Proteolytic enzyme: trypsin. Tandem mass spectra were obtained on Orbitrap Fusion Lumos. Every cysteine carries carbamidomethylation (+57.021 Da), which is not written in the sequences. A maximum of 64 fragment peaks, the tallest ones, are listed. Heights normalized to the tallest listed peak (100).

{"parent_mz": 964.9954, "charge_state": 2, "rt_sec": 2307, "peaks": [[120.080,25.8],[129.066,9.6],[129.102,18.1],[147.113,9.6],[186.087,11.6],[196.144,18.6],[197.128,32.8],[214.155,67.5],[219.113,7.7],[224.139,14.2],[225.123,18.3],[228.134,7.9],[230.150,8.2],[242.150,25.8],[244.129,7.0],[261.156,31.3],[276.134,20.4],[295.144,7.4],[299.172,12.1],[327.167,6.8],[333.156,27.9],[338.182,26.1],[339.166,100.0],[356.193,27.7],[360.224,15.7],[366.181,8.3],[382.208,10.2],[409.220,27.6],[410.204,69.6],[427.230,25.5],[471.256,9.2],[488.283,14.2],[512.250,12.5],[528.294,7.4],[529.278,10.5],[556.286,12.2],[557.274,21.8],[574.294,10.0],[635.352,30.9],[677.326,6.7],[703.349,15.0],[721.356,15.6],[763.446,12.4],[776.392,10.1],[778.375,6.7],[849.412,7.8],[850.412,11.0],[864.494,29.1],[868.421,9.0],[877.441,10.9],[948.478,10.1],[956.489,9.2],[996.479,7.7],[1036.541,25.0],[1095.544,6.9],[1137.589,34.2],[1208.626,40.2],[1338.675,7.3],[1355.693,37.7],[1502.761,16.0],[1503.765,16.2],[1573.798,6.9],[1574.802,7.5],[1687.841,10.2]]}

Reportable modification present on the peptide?
No, none.

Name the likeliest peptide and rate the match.
1) QINAFFATGDTKFQVNK (confident)

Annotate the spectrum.
339.17 -> b3-17 | 410.20 -> b4-17 | 214.16 -> a2 | 1208.63 -> y11 | 1355.69 -> y12 | 1137.59 -> y10 | 261.16 -> y2 | 635.35 -> y5 | 864.49 -> y7 | 333.16 -> internal NAF | 356.19 -> b3 | 409.22 -> b4-18 | 338.18 -> b3-18 | 242.15 -> b2 | 120.08 -> immonium F | 427.23 -> b4 | 1036.54 -> y9 | 557.27 -> b5-17 | 276.13 -> internal FQ | 225.12 -> b2-17 | 129.10 -> y1-18 | 1503.77 -> y13 13C | 1502.76 -> y13 | 360.22 -> y3 | 488.28 -> y4 | 224.14 -> b2-18 | 763.45 -> y6 | 556.29 -> b5-18 | 299.17 -> internal INA | 186.09 -> internal NA | 1687.84 -> y15 | 574.29 -> b5 | 147.11 -> y1 | 471.26 -> y4-17 | 956.49 -> precursor-17(2+) | 366.18 -> internal AFF | 230.15 -> internal TK | 228.13 -> internal IN | 219.11 -> internal AF | 1574.80 -> y14 13C | 295.14 -> internal FF | 1338.68 -> y12-17 | 244.13 -> y2-17 | 1573.80 -> y14